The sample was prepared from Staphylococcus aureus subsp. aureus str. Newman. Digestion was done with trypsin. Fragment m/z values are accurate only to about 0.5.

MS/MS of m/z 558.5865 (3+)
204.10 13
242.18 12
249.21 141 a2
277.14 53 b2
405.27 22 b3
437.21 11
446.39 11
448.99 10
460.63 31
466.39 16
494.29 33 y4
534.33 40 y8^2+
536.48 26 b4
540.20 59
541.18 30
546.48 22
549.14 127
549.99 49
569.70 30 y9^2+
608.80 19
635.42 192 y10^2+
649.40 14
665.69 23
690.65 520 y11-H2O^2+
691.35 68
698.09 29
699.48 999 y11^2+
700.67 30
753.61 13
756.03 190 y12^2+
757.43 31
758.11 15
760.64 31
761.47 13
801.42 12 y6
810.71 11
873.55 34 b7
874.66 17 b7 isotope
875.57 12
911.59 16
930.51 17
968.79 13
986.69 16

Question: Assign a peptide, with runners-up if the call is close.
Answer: {"YLQMAHEFC[Carbamidomethyl]PYSK": "99%"}

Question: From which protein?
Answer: Organic hydroperoxide resistance protein-like (SAV0828, Q99VH8), residues 112 to 124.